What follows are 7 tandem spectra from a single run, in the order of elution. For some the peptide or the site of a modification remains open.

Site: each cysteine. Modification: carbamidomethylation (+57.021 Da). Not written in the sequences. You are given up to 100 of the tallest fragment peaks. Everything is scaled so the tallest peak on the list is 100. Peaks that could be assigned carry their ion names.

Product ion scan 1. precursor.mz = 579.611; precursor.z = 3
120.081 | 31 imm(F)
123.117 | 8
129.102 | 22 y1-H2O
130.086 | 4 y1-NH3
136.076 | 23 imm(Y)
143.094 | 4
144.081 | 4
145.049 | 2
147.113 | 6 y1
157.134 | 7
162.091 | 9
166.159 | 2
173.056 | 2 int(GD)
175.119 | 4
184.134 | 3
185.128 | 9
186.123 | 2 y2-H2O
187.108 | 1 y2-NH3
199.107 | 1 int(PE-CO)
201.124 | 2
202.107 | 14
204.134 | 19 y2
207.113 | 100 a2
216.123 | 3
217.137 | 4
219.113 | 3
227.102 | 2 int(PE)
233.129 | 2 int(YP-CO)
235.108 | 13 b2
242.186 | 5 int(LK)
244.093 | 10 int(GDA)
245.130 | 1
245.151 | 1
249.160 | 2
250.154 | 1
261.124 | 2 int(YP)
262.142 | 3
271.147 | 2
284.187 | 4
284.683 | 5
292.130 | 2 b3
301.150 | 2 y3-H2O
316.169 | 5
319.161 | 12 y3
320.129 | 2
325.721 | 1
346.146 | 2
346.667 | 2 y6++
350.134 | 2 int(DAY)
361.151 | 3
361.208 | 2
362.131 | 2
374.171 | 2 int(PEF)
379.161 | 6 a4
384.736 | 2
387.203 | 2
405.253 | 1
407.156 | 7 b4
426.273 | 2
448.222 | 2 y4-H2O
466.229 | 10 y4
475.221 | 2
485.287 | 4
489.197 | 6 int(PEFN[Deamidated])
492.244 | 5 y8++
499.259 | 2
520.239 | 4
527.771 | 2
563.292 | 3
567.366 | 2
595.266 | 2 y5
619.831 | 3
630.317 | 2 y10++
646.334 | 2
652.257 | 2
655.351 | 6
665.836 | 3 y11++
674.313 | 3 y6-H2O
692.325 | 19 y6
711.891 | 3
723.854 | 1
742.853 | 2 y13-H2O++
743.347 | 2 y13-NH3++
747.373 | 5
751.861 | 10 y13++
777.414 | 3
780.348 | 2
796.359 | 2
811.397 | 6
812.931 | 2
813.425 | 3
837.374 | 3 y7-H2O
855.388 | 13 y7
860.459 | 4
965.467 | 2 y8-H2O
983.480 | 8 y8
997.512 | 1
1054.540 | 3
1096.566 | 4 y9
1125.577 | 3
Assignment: SFGDAYLKYPEFN[Deamidated]GK
Match confidence: 0.99

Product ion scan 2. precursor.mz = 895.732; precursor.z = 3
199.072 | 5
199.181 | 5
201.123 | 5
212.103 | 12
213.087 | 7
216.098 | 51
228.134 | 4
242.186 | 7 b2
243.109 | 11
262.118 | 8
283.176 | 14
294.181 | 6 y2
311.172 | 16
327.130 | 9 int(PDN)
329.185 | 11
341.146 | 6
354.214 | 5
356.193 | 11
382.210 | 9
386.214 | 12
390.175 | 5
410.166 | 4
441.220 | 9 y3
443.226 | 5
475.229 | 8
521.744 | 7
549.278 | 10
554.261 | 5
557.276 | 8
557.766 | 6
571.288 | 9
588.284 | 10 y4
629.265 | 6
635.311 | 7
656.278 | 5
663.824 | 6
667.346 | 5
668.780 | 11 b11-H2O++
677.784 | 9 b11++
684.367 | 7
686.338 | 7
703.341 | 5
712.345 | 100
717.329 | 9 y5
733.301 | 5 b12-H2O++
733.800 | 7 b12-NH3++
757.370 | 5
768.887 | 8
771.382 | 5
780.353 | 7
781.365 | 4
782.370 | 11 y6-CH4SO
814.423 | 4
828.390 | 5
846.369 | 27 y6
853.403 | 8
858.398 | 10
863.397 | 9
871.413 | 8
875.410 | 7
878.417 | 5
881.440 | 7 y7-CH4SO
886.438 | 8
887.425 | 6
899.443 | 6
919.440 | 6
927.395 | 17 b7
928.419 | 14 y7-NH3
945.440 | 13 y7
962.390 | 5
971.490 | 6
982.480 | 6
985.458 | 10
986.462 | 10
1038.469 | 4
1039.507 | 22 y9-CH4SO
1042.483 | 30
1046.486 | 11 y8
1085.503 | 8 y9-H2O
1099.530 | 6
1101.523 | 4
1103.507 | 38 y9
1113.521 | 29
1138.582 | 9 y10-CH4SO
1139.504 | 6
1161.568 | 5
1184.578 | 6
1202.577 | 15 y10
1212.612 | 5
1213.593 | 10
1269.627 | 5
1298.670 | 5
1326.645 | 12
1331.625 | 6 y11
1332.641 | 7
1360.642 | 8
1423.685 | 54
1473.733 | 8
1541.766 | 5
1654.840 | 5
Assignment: IKFM[Dioxidation]EDMPDNTEVGTVEEFM[Oxidation]FK
Match confidence: 0.45
Other possibilities: IKFMEDM[Dioxidation]PDNTEVGTVEEFM[Oxidation]FK (prob. 0.40)
Same sequence; the site is what is uncertain.

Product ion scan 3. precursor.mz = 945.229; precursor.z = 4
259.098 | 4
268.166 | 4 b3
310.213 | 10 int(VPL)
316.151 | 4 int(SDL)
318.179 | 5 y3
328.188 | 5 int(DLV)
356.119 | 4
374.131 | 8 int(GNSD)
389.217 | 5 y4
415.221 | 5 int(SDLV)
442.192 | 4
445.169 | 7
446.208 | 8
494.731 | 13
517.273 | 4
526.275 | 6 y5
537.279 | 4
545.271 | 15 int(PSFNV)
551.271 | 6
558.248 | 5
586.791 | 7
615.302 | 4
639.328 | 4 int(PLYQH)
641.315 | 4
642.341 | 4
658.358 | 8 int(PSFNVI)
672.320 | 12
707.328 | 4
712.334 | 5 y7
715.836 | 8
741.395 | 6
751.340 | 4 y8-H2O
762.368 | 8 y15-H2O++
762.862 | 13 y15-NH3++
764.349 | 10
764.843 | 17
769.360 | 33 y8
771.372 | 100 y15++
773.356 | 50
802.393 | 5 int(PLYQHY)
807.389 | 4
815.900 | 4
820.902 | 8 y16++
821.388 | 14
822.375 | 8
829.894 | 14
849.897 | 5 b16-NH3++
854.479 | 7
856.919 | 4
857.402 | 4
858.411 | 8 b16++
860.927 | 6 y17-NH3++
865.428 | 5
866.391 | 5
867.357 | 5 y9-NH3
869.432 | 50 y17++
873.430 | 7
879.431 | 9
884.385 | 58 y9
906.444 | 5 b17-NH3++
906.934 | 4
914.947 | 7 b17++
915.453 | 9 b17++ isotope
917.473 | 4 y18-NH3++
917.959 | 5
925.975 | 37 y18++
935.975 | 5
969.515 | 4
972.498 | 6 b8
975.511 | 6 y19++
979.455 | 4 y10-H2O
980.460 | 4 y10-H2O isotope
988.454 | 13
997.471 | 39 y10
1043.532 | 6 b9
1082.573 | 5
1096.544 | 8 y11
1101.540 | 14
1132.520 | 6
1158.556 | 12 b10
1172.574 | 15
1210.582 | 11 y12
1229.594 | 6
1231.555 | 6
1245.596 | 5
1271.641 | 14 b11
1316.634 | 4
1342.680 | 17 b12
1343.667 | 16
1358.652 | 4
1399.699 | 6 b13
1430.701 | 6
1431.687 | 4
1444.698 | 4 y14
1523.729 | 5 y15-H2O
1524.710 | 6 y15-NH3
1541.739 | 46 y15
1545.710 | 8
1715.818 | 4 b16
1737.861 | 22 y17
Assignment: AVPLYQHYADLAGNSDLVLPVPSFNVIN[Deamidated]GGEHAGNK
Match confidence: 0.99

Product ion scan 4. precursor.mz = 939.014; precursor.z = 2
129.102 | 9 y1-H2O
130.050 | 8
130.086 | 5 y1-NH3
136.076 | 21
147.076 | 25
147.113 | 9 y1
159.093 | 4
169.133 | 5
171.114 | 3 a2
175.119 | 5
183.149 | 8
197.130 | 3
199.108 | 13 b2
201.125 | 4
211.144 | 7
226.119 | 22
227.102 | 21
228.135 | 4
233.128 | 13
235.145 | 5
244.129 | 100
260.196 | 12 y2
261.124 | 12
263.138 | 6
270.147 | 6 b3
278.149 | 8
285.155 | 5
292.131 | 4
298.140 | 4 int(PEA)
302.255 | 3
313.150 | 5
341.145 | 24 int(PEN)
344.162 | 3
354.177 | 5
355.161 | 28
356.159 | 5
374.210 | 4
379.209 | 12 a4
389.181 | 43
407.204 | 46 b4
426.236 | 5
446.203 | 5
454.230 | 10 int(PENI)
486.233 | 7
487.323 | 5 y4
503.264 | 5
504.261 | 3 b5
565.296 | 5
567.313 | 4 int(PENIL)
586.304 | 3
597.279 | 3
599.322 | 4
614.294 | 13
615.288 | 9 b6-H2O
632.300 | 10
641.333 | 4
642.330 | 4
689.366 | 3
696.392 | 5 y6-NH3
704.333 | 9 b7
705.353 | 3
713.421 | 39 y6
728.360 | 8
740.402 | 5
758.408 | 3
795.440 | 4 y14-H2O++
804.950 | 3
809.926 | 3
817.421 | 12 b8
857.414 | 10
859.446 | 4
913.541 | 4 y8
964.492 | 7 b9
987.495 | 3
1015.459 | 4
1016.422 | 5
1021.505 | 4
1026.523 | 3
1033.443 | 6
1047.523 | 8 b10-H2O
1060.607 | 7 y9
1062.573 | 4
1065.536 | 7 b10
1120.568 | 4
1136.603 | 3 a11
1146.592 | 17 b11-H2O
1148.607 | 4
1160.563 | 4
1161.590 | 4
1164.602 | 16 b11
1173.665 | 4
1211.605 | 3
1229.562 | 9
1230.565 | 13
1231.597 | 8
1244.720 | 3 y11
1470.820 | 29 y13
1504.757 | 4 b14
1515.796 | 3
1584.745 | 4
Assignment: [Formyl]-GIAHPEAIFTVPENILK
Match confidence: 0.80

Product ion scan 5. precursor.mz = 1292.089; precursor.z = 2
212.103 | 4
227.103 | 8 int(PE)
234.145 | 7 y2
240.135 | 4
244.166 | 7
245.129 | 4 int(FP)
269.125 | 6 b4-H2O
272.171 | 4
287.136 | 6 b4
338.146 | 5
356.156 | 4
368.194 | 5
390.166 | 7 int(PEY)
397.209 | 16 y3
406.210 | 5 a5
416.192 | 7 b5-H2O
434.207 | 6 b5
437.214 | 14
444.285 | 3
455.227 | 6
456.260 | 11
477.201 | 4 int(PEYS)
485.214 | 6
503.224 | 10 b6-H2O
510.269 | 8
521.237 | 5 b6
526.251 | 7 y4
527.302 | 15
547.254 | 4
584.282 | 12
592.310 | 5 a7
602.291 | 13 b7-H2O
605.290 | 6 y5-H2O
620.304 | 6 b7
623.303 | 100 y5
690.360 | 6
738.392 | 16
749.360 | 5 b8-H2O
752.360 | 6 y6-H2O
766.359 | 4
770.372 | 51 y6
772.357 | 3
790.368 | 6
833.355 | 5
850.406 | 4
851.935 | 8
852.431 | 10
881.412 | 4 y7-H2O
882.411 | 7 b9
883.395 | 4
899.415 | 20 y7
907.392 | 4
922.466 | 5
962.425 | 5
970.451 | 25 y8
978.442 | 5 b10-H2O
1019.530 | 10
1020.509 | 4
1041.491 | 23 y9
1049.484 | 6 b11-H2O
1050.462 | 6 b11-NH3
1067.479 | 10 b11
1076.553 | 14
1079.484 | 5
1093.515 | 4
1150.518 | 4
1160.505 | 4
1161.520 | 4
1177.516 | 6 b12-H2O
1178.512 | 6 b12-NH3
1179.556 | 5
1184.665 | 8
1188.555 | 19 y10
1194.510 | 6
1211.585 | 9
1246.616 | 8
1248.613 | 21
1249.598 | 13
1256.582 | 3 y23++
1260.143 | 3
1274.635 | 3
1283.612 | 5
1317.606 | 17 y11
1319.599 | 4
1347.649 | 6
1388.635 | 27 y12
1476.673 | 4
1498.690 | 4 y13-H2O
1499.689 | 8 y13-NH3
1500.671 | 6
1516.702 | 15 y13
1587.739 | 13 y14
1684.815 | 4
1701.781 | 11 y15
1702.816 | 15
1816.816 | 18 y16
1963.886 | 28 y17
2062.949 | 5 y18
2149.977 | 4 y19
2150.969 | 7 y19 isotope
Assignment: AAGSFSVFDNAQAEFAAEFPEYSK
Match confidence: 0.99
Peptide ends: one end was not made by the enzyme

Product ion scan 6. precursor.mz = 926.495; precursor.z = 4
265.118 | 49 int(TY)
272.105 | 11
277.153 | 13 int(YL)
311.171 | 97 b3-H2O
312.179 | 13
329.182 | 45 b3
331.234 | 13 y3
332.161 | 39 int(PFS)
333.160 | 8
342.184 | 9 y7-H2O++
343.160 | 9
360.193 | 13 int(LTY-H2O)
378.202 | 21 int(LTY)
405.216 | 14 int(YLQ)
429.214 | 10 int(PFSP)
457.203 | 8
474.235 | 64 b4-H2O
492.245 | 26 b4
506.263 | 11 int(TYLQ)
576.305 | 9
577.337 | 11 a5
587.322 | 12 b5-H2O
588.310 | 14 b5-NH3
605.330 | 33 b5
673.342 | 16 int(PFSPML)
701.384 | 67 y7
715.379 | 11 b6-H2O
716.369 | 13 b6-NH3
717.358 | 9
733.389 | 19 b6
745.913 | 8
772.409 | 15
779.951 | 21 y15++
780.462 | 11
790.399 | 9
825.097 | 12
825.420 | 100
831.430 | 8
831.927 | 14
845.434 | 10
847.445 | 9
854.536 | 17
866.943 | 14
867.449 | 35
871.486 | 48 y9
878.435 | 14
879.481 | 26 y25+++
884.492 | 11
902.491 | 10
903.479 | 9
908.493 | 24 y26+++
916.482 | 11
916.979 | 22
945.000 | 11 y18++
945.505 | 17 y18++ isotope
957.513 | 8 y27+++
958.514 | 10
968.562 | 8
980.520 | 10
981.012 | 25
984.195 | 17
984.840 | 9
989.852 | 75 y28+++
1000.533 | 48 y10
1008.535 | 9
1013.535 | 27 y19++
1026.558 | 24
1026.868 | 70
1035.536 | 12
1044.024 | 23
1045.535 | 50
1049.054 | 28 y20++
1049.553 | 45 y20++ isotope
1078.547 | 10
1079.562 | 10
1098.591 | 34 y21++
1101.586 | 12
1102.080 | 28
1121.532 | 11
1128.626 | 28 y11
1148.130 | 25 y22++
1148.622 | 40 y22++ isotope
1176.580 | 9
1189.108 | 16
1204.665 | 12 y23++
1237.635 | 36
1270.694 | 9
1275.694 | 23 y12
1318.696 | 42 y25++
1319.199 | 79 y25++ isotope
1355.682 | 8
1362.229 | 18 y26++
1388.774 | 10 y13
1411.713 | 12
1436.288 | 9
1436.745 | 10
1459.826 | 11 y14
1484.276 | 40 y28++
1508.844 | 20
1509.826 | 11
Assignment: NLTYLQPFSPMLVVAHTNDVALFKEGLPASDAIK at M+3
Match confidence: 0.99

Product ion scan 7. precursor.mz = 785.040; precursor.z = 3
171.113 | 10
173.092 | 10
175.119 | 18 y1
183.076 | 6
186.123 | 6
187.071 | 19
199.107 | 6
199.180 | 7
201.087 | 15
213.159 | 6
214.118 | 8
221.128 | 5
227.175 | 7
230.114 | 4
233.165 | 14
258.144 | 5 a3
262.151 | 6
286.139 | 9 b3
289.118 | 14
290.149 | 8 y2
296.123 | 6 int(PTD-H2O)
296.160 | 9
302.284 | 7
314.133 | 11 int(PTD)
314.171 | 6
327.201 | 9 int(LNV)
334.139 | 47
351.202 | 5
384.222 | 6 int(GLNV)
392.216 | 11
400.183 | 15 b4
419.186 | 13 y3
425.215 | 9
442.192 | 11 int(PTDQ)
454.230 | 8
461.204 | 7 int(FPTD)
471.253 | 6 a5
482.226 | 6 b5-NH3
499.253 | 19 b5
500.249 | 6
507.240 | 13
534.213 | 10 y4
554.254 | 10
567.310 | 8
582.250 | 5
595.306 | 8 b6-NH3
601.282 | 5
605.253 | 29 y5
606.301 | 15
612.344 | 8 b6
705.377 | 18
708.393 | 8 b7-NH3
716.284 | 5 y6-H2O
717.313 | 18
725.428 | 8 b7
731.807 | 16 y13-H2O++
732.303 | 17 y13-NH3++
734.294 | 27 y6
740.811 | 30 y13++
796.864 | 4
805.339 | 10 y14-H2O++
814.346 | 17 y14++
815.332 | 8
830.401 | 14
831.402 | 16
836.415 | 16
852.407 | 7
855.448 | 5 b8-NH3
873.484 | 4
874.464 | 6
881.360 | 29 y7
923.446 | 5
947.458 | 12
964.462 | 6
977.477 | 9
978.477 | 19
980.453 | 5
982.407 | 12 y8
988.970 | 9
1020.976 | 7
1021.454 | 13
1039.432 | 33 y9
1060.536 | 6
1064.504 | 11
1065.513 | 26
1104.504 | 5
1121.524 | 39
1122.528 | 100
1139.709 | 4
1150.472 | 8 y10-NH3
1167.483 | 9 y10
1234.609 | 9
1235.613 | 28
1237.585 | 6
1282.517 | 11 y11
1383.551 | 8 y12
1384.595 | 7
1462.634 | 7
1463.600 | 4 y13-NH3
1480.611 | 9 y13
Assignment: DGLNVLLFPTDQGTFEADEDR at M+1
Match confidence: 0.99

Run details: Biological source: Ectocarpus siliculosus. Recorded for this sample: strain: Ec32; material: histones from isolated nuclei; extract: acid-extracted histones, SDS-PAGE gel band, protease digest. The proteins had been digested by trypsin. Mass spectrometer: Q Exactive HF-X. Fragmentation method: HCD.